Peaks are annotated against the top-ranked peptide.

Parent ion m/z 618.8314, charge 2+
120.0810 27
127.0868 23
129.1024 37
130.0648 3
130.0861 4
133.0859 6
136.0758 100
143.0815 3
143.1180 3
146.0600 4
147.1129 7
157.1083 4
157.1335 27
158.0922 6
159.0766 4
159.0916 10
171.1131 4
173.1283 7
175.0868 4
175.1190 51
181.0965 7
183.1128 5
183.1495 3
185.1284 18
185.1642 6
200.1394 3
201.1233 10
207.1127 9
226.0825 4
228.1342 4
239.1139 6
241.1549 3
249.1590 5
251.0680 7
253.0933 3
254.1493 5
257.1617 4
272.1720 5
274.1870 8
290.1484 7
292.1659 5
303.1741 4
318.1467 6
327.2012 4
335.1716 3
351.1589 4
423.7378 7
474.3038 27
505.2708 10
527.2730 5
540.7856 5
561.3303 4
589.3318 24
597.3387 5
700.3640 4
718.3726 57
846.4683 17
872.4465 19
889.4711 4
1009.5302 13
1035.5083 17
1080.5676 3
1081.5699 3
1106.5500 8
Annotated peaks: 175.1190 (y1 +R), 274.1870 (y2 +V), 474.3038 (y4 +SI), 589.3318 (y5 +D), 718.3726 (y6 +E), 846.4683 (y7 +K), 423.7378 (y7++), 1009.5302 (y8 +Y), 505.2708 (y8++), 1080.5676 (y9 +A), 540.7856 (y9++), 228.1342 (b2 +[Carbamyl]-LA), 157.1083 (y1-H2O), 158.0922 (y1-NH3), 257.1617 (y2-NH3), 700.3640 (y6-H2O), 129.1024 (a1), 200.1394 (a2), 173.1283 (internal SI-CO), 183.1128 (internal SI-H2O), 201.1233 (internal SI), 292.1659 (internal YK), 136.0758 (Y immonium), 1081.5699 (y9 isotope)
Best hit: [Carbamyl]-LAYKEDSIVR
Match confidence: 90%
Modifications: carbamylation on the N-terminus; Molecular formula: C54H89N15O18; Bond coverage: 8 of 9; From protein: Acetyl-CoA carboxylase (PTSG_03035, F2U425); Location: 1310-1319; Species: Salpingoeca rosetta; Precursor neutral mass: 1235.648 Da; Order taken from the database: S7-I8

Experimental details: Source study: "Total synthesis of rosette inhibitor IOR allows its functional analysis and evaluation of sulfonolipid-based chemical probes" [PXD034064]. Digestion of the proteins employed trypsin.